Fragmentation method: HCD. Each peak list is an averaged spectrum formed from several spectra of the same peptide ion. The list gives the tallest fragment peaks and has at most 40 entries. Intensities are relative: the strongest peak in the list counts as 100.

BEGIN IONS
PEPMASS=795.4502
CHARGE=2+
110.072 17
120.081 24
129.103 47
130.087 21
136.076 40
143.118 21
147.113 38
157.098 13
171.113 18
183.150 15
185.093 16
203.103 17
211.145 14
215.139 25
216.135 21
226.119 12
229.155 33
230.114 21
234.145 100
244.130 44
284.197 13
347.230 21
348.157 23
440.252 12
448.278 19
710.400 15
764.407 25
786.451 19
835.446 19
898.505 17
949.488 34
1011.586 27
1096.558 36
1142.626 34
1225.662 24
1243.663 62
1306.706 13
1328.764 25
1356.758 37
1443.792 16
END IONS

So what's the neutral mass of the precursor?
1588.886 Da; that is (m/z − 1.00728) times 2.

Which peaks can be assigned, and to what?
y1-H2O	129.103
y1-NH3	130.087
a2	143.118
y1	147.113
b2	171.113
int. TI	215.139
y2-H2O	216.135
y2	234.145
b3	284.197
y3	347.230
y4	448.278
y12^2	710.400
prec-H2O^2	786.451
b8	898.505
b9	1011.586
b10	1142.626
b11-H2O	1225.662
b11	1243.663
y11	1306.706
a12	1328.764
b12	1356.758
b13	1443.792

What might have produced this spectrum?
GIIELSRELMTISK (prob. 98%)

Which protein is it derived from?
Dihydrolipoyllysine-residue acetyltransferase component of pyruvate dehydrogenase complex (aceF, P06959), residues 518 to 531.

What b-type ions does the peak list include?
b2, b3, b8, b9, b10, b11, b12 and b13.